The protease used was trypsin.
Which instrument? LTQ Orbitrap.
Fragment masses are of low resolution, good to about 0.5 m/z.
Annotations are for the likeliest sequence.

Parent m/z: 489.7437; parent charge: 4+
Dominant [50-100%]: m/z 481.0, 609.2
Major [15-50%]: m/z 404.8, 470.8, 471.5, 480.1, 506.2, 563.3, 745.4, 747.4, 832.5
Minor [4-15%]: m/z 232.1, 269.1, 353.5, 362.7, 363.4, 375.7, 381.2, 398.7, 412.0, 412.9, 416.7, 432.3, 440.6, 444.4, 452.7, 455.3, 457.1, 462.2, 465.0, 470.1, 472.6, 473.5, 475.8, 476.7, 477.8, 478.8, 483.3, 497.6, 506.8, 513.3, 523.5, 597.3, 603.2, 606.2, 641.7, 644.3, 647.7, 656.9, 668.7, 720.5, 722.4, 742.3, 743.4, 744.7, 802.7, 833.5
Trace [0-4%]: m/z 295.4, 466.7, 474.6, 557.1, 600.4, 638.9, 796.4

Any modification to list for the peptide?
Yes: a heavy SILAC label on K6, carbamidomethylation on C13 and a heavy SILAC label on K16.

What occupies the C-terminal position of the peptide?
Residue: lysine (K).

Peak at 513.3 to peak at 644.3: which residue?
That is a gap of 131.0, so it matches methionine (M) (residue mass 131.0).

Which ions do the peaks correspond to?
269.1 b2, 404.8 b10 3+, 506.2 b8 2+, 513.3 y4, 563.3 b9 2+ or y14 3+, 597.3 a5 or b10-H2O 2+, 609.2 y15 3+, 644.3 y5, 656.9 b11 2+, 722.4 b12 2+, 745.4 y6, 832.5 y7, 833.5 y7 M+1

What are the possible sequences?
MHLQDK[+6.0201]DHISTMC[+57.0215]LSK[+6.0201]
Estimated confidence: confident, 99%
Could also be: nothing close

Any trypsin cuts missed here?
Count: 0.

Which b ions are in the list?
b2, b8, b10, b11 and b12.